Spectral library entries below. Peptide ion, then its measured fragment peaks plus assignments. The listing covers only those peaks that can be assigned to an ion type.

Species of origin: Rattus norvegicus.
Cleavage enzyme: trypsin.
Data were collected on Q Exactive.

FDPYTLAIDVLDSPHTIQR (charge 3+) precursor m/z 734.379
157.133 7 internal-LA-CO
175.119 7 y1
185.129 6 internal-LA
187.144 10 internal-TL-CO
215.139 15 internal-TL
229.117 5 internal-ID
233.128 57 internal-PY-CO
235.107 13 a2
261.123 29 internal-PY
263.102 11 b2
265.120 4 internal-YT
286.176 18 internal-TLA
300.155 16 internal-AID
303.177 6 y2
327.687 4 y5^2
328.187 11 internal-IDV
344.160 22 internal-PYT-H2O
362.171 33 internal-PYT
399.220 11 internal-AIDV
416.261 10 y3
449.242 5 internal-YTLA
475.255 6 internal-PYTL
517.310 18 y4
546.293 12 internal-PYTLA
654.367 8 y5
751.419 50 y6
838.450 55 y7
953.478 64 y8
1048.548 8 y9-H2O
1066.562 57 y9
1165.632 24 y10
1280.659 100 y11
1393.743 20 y12
1464.780 48 y13
1577.859 17 y14
1678.903 34 y15
1823.977 5 y16-H2O
1841.965 11 y16
1939.031 15 y17
Match confidence: very strong